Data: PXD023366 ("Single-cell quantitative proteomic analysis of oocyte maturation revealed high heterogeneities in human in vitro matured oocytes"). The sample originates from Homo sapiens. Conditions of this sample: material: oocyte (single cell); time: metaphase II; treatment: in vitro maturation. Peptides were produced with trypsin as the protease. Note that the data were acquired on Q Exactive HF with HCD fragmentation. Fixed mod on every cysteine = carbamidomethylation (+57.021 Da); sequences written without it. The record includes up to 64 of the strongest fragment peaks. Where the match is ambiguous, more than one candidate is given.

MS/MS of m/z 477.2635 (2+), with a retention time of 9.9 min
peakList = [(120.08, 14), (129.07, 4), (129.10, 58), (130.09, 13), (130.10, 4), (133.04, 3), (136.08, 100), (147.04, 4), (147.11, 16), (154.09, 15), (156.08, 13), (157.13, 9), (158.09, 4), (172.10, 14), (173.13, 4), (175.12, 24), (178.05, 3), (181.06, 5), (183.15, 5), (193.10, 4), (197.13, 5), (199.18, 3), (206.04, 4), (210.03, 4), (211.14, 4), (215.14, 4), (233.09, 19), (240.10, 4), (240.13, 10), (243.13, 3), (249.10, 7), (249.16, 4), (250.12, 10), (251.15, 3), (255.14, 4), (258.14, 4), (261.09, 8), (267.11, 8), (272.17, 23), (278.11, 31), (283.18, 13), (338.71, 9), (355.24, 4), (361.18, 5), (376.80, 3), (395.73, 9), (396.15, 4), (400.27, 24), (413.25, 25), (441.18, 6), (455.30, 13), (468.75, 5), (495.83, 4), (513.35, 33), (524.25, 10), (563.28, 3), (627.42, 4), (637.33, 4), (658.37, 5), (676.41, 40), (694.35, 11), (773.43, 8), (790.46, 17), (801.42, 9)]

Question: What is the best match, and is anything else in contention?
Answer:
1. YNYLKPR | 99%

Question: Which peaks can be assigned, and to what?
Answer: 136.08 (Y immonium), 158.09 (y1-NH3), 175.12 (y1), 250.12 (a2), 255.14 (y2-NH3), 261.09 (b2-NH3), 272.17 (y2), 278.11 (b2), 338.71 (y5(2+)), 395.73 (y6(2+)), 400.27 (y3), 441.18 (b3), 468.75 (parent-NH3(2+)), 513.35 (y4), 676.41 (y5), 773.43 (y6-NH3), 790.46 (y6)

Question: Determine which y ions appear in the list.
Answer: y1, y2, y3, y4, y5 and y6.